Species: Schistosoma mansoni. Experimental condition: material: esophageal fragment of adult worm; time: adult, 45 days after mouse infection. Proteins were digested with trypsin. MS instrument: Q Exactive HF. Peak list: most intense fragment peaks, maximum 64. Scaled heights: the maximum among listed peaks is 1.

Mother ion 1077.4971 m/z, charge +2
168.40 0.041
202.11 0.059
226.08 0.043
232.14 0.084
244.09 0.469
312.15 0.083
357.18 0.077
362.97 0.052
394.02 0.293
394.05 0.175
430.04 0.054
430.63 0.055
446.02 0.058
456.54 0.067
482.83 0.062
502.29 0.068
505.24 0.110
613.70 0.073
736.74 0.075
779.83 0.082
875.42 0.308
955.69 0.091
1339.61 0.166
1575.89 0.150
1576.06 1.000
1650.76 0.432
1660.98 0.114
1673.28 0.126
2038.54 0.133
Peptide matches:
- DQIFPDVYSVDGVVDASDGR 0.90
PTMs: none
Chemical formula: C93H140N24O35
Share of listed intensity explained: 38%
Bonds covered: 7 of 19
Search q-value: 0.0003
Protein match: RING-type domain-containing protein (A0A5K4FFL7)
Order not fixed by the main ion series: D1-Q2, P5-V7, Y8-D11, G12-D15, A16-D18, G19-R20
Assignments: 226.08 b2-H2O; 232.14 y2; 244.09 b2; 312.15 int(PDV); 357.18 b3; 505.24 y5; 875.42 y9; 1339.61 y13; 1650.76 y16